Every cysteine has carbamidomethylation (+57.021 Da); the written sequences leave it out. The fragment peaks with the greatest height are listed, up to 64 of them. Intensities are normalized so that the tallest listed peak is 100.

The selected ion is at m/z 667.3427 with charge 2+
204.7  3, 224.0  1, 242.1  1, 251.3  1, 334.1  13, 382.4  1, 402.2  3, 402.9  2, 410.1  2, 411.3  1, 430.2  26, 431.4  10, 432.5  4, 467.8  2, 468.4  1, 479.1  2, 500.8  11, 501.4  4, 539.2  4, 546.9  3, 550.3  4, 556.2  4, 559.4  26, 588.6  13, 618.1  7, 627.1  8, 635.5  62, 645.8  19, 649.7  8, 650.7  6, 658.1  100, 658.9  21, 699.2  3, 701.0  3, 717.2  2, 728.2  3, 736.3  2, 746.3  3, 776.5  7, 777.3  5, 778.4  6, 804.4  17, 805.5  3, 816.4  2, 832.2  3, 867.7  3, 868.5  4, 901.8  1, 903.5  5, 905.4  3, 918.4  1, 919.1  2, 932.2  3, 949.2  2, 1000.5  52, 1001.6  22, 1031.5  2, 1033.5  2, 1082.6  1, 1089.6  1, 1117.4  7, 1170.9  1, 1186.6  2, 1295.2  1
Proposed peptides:
- M[Oxidation]GEPVSESVVKR (99%)
Explained intensity: 46% | Backbone bonds with an ion: 7 of 11 | Protein's organism: Homo sapiens | Precursor neutral mass: 1332.671 Da | Residues whose order the peaks leave open: M1-E3, S6-E7, K11-R12
Explained peaks: b3 at 334.1 | y3 at 402.2 | y9++ at 500.8 | y4 at 501.4 | y5 at 588.6 | prec-H2O++ at 658.1 | b7-H2O at 728.2 | b7 at 746.3 | y7 at 804.4 | y7 isotope at 805.5 | y8 at 903.5 | y9 at 1000.5 | y9 isotope at 1001.6 | b10 at 1031.5

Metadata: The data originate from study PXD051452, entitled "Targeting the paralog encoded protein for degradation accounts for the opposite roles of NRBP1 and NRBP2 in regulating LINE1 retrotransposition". Organism: Homo sapiens. The study asks how the paralogous pseudokinases NRBP1 and NRBP2 regulate LINE1 retrotransposition. Endogenous NRBP1/2 was immunoprecipitated from MCF-7 cells with an antibody recognising both proteins and compared with a normal rabbit IgG control, in three replicates, to define the interactome. Conditions of this sample: strain: MCF-7; material: cells; extract: immunoprecipitate, in-gel trypsin digest. The proteins were cleaved with trypsin. Expect fragment mass errors of up to 0.5 m/z.